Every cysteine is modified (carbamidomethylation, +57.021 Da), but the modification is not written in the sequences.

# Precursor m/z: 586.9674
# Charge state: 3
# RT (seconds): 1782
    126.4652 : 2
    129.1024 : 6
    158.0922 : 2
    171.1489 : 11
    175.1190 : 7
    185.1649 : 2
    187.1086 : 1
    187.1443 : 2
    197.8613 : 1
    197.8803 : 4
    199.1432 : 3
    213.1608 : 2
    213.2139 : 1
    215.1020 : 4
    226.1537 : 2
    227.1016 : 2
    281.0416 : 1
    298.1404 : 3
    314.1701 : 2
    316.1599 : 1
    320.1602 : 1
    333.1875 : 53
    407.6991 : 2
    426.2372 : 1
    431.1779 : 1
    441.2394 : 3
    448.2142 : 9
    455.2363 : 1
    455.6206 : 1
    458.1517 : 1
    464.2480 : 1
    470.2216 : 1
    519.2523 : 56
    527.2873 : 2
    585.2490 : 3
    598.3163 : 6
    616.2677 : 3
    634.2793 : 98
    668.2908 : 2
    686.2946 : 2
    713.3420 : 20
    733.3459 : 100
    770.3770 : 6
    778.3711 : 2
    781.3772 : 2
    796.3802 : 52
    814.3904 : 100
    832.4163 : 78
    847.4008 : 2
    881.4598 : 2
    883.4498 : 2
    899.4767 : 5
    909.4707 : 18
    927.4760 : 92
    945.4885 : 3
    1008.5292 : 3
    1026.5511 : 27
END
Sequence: KPEATADTIVVDADGTR (confidence 99%)
Modified residues: none
Error: +0.5 ppm
Share of listed intensity explained: 95%
Bonds covered: 13 of 16
Observed mass: 1757.880 Da
Residues whose order the peaks leave open: K1-P2, E3-A4, G15-T16
Marked peaks: y1-NH3 (158.0922), int VV-CO (171.1489), y1 (175.1190), int IV-CO (185.1649), int VD-CO (187.1086), int VV (199.1432), int IV (213.1608), int VD (215.1020), b2 (226.1537), int PE (227.1016), int PEA (298.1404), int VVD (314.1701), y3-NH3 (316.1599), y3 (333.1875), b8++ (407.6991), b4 (426.2372), y4 (448.2142), b9-H2O++ (455.2363), b9++ (464.2480), int PEATA (470.2216), y5 (519.2523), b5 (527.2873), int PEATAD (585.2490), b6 (598.3163), y6-H2O (616.2677), y6 (634.2793), b7 (713.3420), y7 (733.3459), b8-H2O (796.3802), b8 (814.3904), y8 (832.4163), a9 (899.4767), b9-H2O (909.4707), b9 (927.4760), y9 (945.4885), b10-H2O (1008.5292), b10 (1026.5511)

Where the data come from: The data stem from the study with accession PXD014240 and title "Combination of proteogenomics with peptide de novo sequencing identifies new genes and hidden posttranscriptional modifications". Sample from Sordaria macrospora. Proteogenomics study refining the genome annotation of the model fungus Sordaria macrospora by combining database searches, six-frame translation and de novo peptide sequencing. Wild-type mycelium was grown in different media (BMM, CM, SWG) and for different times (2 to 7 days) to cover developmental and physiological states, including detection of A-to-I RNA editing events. Sample details: strain: R19027 (wild type); genotype: wild type; genome: PRJNA391581; material: mycelium; time: 7 days; medium: BMM liquid medium; method: trypsin digestion, pH 8. Proteolytic enzyme: trypsin.